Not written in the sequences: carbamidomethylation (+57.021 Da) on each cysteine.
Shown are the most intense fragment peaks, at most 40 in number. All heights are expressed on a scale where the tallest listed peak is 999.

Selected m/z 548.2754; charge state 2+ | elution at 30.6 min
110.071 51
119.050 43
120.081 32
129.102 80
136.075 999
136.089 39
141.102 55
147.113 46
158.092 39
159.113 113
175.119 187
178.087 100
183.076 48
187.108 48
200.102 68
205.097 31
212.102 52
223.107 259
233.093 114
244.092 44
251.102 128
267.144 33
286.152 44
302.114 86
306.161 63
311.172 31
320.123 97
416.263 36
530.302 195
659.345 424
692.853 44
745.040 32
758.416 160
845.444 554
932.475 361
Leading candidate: YSSVENIQR
Match confidence: 99%
Modified residues: none
Precursor mass error: +0.6 ppm
Bond coverage: 7 of 8
Source protein: Junction plakoglobin (JUP, P14923)
Protein's organism: Homo sapiens
Precursor neutral mass: 1094.536 Da
Specificity: one end was not made by the enzyme
Order taken from the database: I7-Q8
Ions assigned: imm(Y) at 136.075 | y7 at 845.444 | y5 at 659.345 | y8 at 932.475 | a2 at 223.107 | y4 at 530.302 | y1 at 175.119 | y6 at 758.416 | b2 at 251.102 | b2-18 at 233.093 | internal SV-28 at 159.113 | b3-18 at 320.123 | internal SV at 187.108 | y2-17 at 286.152 | internal EN at 244.092 | y1-17 at 158.092 | y3 at 416.263

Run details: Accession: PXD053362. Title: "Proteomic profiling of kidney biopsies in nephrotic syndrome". Organism of origin: Homo sapiens. Experimental condition: material: laser-microdissected kidney biopsy tissue (FFPE); clinical group: idiopathic nephrotic syndrome. Protein cleavage by trypsin. The measurements used Orbitrap Exploris 480 as the mass spectrometer and HCD for fragmentation.